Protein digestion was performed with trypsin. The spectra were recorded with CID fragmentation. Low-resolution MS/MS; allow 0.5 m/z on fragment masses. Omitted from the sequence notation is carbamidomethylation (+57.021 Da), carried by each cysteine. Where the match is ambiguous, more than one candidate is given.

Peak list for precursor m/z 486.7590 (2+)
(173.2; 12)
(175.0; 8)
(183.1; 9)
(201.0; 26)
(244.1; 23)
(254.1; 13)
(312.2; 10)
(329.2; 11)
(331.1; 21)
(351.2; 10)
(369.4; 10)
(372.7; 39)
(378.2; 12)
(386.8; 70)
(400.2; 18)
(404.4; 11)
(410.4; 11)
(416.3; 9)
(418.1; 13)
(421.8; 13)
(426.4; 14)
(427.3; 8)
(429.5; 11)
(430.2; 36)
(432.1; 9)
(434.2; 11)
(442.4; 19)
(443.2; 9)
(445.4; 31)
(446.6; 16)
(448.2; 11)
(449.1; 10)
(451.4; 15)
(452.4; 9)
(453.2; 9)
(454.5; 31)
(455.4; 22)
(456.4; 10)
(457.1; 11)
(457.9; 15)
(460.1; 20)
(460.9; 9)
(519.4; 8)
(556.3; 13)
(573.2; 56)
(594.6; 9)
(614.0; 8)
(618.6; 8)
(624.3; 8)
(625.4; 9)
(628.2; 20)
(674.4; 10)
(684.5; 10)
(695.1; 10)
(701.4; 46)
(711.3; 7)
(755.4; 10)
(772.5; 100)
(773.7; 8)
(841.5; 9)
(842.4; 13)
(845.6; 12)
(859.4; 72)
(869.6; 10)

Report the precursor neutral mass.
The value is 971.503 Da, the product of (m/z − 1.00728) and 2.

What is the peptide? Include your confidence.
ISAQQNSPK (confident, 99%)

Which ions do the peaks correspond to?
y7 = 772.5; y8 = 859.4; y7++ = 386.8; y5 = 573.2; y6 = 701.4; y8++ = 430.2; y4 = 445.4; b2 = 201.0; y2 or a3 = 244.1; y3 = 331.1; b4 = 400.2; b3-H2O = 254.1; a2 = 173.2; y6++ = 351.2; b6-NH3 = 625.4; b2-H2O = 183.1; b6-H2O = 624.3; b7-H2O = 711.3

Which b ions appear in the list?
b2 and b4.

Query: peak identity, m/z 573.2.
You are looking at y5 at m/z 573.2, which corresponds to the last 5 residues (QNSPK), charge 1+.